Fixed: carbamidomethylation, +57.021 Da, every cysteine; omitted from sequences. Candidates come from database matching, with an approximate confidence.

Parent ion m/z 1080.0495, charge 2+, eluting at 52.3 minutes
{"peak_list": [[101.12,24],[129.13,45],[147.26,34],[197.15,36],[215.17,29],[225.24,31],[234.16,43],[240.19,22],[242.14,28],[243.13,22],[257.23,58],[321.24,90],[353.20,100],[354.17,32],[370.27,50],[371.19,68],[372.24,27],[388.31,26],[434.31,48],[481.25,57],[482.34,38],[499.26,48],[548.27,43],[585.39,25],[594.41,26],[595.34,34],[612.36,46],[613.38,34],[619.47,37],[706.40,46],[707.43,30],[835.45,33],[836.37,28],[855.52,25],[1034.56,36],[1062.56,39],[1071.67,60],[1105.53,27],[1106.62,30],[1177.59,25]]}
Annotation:
ion	m/z
y1	147.26
y2	234.16
y3	321.24
y4	434.31
y5	548.27
y6	619.47
y7	706.40
y8	835.45
y10	1034.56
y11	1105.53
b2	243.13
b3	371.19
b4	499.26
b5	612.36
b7	855.52
y1-18	129.13
b2-18	225.24
b3-18	353.20
b4-18	481.25
b5-18	594.41
b5-17	595.34
a2	215.17
b3-18+i	354.17
ID: ELQQLKDQAAAQESANLSSK
Probability: 0.99
Molecular formula: C89H151N27O35; Calculated mass: 2158.0866 Da; Mass error: -1.0 ppm; Explained intensity: 63%; Bonds covered: 15 of 19; Neutral mass: 2158.084 Da; Residues the ladder does not order: E1-L2, K6-D7, Q8-A9, A11-Q12

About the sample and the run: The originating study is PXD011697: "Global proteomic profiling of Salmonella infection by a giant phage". The biological material was derived from Salmonella phage SPN3US. Conditions of this sample: material: cells; medium: M9CA medium with glucose. enzyme=trypsin. Acquisition was done on Orbitrap Fusion Lumos. Fragment m/z values are accurate only to about 0.5.